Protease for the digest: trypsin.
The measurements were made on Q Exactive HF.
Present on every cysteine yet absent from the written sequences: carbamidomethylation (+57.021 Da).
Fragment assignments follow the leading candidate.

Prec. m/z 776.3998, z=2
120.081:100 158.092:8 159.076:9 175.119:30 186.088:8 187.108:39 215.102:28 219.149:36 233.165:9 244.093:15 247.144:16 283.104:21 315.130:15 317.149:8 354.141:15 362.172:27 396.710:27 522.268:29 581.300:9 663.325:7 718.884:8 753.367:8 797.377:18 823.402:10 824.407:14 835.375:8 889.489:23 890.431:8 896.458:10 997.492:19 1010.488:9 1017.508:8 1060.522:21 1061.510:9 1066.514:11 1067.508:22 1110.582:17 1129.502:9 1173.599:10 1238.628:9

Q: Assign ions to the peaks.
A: 175.119: y1 +R, 522.268: y4 +PYS, 396.710: y6++ +NR, 718.884: y12++, 215.102: b2 +DV, 362.172: b3 +F, 158.092: y1-NH3, 1060.522: y9-NH3, 1173.599: y10-NH3, 187.108: a2, 219.149: internal VF-CO, 247.144: internal VF, 120.081: imm F

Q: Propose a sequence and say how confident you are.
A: DVFLGLDNRPYSR, secure, 99%
Further peaks fit a co-eluting peptide: DAQGALTVSETTFGR, charge 2, m/z 776.88; its peaks: 315.130: b3, 797.377: y7, 997.492: y9, 1110.582: y10